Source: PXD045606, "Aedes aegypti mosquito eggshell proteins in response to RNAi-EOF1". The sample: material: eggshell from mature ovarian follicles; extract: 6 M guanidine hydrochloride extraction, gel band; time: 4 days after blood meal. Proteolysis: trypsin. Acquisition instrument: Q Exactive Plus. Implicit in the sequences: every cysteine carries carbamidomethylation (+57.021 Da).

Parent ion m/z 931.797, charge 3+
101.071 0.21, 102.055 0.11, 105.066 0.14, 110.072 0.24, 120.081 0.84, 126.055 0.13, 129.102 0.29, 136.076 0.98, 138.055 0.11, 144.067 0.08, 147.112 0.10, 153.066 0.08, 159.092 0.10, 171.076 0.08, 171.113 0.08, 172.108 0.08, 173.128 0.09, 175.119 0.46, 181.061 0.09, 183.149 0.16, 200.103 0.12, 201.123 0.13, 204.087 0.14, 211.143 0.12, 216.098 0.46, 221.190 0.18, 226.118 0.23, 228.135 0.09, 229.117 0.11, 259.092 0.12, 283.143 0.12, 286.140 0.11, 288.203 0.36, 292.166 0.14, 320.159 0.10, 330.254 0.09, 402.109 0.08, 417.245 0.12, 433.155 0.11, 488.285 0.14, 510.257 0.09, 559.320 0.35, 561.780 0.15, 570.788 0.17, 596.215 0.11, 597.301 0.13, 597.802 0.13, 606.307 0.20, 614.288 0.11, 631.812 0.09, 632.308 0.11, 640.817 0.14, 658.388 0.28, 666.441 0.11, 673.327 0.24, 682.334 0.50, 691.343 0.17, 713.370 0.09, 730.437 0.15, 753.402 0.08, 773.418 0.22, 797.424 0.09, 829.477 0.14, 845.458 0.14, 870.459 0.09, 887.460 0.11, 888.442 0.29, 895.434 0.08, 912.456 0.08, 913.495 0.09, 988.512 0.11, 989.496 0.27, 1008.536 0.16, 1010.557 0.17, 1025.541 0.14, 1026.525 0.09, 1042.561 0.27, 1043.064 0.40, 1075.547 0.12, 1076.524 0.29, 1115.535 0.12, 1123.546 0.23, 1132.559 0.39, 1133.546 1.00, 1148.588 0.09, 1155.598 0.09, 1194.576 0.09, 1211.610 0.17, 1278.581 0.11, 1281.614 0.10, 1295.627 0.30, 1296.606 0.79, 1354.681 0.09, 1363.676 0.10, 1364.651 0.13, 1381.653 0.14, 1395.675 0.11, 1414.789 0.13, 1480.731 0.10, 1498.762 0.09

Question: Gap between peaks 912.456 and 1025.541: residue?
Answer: Gap 113.085: leucine or isoleucine (L/I), residue mass 113.084.

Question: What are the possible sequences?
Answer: QADLVTHFLDASTVYGSTNDVAAELR
Conf.: 0.99

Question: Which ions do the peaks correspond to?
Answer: 101.071 (a1), 102.055 (imm E), 110.072 (imm H), 120.081 (imm F), 136.076 (imm Y), 171.113 (int VA), 172.108 (a2), 173.128 (int VT-28), 175.119 (y1), 200.103 (b2), 201.123 (int VT), 216.098 (int TN), 229.117 (int DL), 286.140 (int DVA), 288.203 (y2), 320.159 (int VYG), 417.245 (y3), 488.285 (y4), 510.257 (b5-17), 559.320 (y5), 561.780 (b10-18^2), 570.788 (b10^2), 597.301 (b11-18^2), 597.802 (b11-17^2), 606.307 (b11^2), 640.817 (b12-18^2), 658.388 (y6), 691.343 (b13-18^2), 773.418 (y7), 887.460 (y8), 895.434 (b8-17), 912.456 (b8), 988.512 (y9), 1025.541 (b9), 1075.547 (y10), 1115.535 (y11-17), 1123.546 (b10-17), 1132.559 (y11), 1194.576 (b11-17), 1211.610 (b11), 1278.581 (y12-17), 1281.614 (b12-17), 1295.627 (y12), 1480.731 (b14-18), 1498.762 (b14)

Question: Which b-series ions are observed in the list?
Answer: b2, b8, b9, b10, b11 and b14.

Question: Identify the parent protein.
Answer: Chorion peroxidase (pxt, P82600), residues 381 to 406; number of other genes with the same peptide: 1.

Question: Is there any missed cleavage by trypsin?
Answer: Zero.